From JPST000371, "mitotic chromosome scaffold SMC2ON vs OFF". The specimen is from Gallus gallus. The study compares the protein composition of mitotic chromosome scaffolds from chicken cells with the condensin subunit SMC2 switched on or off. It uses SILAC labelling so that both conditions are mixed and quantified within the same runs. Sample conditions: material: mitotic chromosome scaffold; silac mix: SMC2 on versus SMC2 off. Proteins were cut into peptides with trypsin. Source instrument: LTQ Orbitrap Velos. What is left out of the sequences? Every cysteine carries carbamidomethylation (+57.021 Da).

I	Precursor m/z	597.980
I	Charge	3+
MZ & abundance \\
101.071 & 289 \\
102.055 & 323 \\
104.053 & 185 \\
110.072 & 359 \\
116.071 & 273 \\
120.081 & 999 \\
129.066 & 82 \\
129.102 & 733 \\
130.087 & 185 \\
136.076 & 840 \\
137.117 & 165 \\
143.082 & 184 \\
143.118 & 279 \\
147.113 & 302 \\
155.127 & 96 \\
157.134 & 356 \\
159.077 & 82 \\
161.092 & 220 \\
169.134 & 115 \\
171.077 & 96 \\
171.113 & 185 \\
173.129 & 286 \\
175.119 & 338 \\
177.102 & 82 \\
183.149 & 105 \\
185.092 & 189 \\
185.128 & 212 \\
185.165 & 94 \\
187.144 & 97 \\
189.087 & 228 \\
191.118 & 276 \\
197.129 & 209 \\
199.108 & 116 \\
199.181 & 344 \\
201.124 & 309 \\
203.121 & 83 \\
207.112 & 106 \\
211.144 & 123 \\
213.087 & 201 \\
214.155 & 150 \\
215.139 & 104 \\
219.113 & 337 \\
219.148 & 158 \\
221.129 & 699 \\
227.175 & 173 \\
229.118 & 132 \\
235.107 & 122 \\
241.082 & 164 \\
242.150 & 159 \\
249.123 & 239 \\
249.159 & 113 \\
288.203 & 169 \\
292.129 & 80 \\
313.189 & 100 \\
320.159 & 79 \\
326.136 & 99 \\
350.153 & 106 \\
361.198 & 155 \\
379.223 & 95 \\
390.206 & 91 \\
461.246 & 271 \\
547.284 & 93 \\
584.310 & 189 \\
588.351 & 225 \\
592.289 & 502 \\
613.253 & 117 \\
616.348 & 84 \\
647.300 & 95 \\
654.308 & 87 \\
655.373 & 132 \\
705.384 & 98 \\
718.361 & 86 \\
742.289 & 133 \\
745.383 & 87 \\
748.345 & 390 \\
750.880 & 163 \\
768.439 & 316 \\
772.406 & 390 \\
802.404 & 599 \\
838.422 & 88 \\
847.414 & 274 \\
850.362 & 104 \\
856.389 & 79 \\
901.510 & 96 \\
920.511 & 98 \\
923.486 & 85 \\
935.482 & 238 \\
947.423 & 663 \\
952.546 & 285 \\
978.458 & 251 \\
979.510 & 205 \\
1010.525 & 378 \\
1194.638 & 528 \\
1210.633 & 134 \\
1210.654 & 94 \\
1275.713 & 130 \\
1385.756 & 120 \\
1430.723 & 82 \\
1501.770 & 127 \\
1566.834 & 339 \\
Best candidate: TFAYVTVSSSEADLR[Label:13C(6)15N(4)]K[Label:13C(6)15N(2)], probability 50%
Peak annotations: 102.055 = imm(E) | 120.081 = imm(F) | 136.076 = imm(Y) | 137.117 = y1-18 | 155.127 = y1 | 221.129 = a2 | 249.123 = b2 | 320.159 = b3 | 772.406 = y14^2+ | 923.486 = y8 | 1010.525 = y9 | 1210.633 = y11